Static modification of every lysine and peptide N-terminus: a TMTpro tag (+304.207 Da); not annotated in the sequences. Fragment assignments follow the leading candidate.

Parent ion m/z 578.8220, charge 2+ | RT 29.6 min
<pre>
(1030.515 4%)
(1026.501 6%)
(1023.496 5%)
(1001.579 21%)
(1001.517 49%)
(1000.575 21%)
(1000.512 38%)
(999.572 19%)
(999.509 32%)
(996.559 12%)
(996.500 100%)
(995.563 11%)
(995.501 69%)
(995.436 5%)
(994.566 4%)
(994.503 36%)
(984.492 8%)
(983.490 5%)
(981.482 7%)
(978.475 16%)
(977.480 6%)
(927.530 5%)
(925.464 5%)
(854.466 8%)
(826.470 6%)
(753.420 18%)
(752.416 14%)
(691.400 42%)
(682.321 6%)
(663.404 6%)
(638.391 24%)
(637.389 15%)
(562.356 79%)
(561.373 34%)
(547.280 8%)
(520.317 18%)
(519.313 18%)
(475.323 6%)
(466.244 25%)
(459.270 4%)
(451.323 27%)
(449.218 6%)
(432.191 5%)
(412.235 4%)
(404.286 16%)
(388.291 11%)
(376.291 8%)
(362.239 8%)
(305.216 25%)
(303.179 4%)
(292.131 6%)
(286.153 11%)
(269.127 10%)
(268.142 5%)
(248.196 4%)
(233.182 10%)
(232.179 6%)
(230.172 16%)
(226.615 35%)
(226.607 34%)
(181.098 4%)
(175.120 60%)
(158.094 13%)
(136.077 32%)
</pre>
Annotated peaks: y1 +R = 175.12, y2 +Q = 303.18, y3 +Y = 466.24, y5 +SE = 682.32, b1 +G = 362.24, b2 +L = 475.32, b3 +S = 562.36, b4 +E = 691.40, b5 +Y = 854.47, y1-NH3 = 158.09, y2-NH3 = 286.15, y3-NH3 = 449.22, a4 = 663.40, a5 = 826.47, immonium Y = 136.08, whole tag = 305.22
ID: GLSEYQR
Assignment confidence: 0.99
PTMs: only the fixed ones
Elemental formula: C44[13C]7H82N12[15N]2O16
Calculated mass: 1155.6209 Da
Bonds covered: 6 of 6
From protein: Nuclear protein MDM1 (Mdm1, Q9D067)
Location: 7-13
Protein's organism: Mus musculus
Precursor neutral mass: 1155.629 Da

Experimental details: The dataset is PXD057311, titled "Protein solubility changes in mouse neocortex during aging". The biological source of the sample is Mus musculus. Sample conditions: run type: fraction series; material: neocortex; fraction: basic pH fraction 54. Proteins were cut into peptides with trypsin. MS instrument: Orbitrap Exploris 480 | fragmentation: HCD.